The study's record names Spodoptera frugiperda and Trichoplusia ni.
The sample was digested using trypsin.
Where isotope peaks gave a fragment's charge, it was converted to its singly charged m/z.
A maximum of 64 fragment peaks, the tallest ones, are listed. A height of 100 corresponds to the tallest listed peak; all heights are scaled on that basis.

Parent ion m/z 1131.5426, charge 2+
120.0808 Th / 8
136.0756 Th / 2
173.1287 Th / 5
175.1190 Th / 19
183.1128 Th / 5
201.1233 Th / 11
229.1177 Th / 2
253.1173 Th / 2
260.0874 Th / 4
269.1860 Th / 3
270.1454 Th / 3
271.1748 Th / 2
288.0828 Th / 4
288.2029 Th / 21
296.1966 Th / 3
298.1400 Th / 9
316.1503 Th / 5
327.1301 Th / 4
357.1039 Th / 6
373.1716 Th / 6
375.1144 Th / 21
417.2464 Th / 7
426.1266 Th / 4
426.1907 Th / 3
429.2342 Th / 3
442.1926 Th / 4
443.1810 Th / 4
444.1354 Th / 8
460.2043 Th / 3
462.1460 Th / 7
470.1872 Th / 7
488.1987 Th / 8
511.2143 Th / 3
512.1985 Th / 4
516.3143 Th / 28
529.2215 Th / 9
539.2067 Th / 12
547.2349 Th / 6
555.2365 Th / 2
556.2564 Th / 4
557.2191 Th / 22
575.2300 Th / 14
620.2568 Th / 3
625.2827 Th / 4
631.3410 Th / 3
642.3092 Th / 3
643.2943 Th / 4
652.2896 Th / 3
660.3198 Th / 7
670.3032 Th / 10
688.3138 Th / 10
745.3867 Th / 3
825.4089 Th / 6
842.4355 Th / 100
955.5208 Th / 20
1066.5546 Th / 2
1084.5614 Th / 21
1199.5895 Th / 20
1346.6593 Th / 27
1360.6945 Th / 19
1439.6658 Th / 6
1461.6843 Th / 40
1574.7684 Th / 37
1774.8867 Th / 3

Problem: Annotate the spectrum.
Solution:
y7 842.4355
y12 1461.6843
y13 1574.7684
y4 516.3143
y11 1346.6593
b6-H2O 557.2191
y9 1084.5614
internal SGDD 375.1144
y2 288.2029
y10 1199.5895
y8 955.5208
y1 175.1190
b6 575.2300
b2 201.1233
b7 688.3138
b7-H2O 670.3032
internal DSI-H2O 298.1400
imm. F 120.0808
b5 488.1987
a7 660.3198
y3 417.2464
b5-H2O 470.1872
y7-NH3 825.4089
b4 373.1716
a6 547.2349
internal DSI 316.1503
b2-H2O 183.1128
a2 173.1287
internal GDD 288.0828
internal PND 327.1301
internal SGD 260.0874
a5 460.2043
y6 745.3867
y15 1774.8867
y5 631.3410
internal DSII 429.2342
internal PNDVE 555.2365
y9-H2O 1066.5546
internal ID 229.1177
y2-NH3 271.1748

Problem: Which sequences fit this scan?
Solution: ISGDDSIIDFDEIPNDVELR - highly likely, 95%

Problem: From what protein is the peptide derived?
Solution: Serine/arginine-rich splicing factor 4 (LOC118273164, A0A9R0ENL5, Spodoptera frugiperda), residues 226 to 245; the same sequence is also encoded elsewhere (other genes: 1).